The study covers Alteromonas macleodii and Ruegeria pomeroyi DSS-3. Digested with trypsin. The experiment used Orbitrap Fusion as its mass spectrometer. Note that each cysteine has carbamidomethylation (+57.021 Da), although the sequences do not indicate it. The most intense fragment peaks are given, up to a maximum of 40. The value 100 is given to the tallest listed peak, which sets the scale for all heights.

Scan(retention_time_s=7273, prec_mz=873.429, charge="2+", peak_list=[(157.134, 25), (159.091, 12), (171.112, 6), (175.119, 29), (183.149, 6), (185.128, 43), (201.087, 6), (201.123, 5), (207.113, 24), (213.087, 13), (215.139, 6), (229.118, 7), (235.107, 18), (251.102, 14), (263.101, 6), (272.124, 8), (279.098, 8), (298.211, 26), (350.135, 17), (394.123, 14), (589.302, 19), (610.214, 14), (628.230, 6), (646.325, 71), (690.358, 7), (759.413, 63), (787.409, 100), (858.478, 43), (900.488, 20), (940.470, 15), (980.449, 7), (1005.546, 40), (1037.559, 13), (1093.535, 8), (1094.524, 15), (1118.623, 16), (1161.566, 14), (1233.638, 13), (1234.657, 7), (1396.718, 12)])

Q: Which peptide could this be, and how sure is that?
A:
#1 SFDYDLFVIGGGSGGVR [very strong, 99%]

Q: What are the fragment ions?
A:
171.11: internal IG
175.12: y1
201.12: internal DL-CO
207.11: a2
229.12: internal DL
235.11: b2
251.10: internal DY-CO
263.10: internal FD
279.10: internal DY
350.14: b3
394.12: internal DYD
589.30: y7
610.21: b5-H2O
628.23: b5
646.33: y8
690.36: y14-NH3^2
759.41: y9
858.48: y10
1005.55: y11
1118.62: y12
1233.64: y13
1396.72: y14